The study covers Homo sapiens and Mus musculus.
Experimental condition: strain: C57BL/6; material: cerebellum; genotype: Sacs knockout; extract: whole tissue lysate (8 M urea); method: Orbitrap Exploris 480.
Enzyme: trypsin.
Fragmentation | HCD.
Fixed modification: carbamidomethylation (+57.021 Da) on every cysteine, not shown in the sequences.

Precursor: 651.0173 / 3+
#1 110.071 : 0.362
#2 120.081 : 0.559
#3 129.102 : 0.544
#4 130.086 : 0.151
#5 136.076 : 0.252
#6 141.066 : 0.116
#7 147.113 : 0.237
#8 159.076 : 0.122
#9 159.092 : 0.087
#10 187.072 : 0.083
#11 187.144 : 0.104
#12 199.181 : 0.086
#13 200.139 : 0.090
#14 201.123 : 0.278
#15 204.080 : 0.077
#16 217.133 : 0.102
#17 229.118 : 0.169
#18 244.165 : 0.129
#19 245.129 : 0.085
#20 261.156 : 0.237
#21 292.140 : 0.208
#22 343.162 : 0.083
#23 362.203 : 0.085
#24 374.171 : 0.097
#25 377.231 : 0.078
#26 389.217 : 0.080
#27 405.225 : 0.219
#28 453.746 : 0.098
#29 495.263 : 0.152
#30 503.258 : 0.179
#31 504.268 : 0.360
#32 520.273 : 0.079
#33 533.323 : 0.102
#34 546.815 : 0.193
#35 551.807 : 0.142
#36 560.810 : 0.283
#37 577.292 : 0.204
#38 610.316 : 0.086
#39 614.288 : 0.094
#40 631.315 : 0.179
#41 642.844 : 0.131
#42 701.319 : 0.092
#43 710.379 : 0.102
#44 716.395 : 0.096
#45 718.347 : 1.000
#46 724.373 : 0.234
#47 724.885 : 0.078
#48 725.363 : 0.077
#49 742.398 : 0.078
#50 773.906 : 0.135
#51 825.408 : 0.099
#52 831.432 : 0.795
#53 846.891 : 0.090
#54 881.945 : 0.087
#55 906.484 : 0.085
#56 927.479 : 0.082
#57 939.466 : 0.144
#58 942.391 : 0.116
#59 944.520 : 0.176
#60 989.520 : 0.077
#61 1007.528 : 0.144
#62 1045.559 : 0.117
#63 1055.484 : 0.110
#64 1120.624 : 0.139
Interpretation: PGHLKPFETLLSQNQGGK
Conf.: 0.99
Mods: none
Molecular formula: C87H139N25O26
Theoretical neutral mass: 1950.0323 Da
Mass error: -1.1 ppm
Explained intensity: 69%
Bond coverage: 12 of 17
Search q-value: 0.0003
Cleavage: one end was not made by the enzyme
What each peak is: 147.11: y1 | 261.16: y3 | 389.22: y4 | 503.26: y5 | 631.32: y6 | 718.35: y7 | 831.43: y8 | 944.52: y9 | 1045.56: y10 | 773.91: y14++ | 292.14: b3 | 405.23: b4 | 533.32: b5 | 906.48: b8 | 453.75: b8++ | 1007.53: b9 | 504.27: b9++ | 1120.62: b10 | 560.81: b10++ | 129.10: y1-H2O | 130.09: y1-NH3 | 614.29: y6-NH3 | 701.32: y7-NH3 | 989.52: b9-H2O | 495.26: b9-H2O++ | 551.81: b10-H2O++ | 716.40: b13-NH3++ | 377.23: a4 | 201.12: int(LS) | 217.13: int(PF-CO) | 245.13: int(PF) | 374.17: int(PFE) | 110.07: Imm-H | 120.08: Imm-F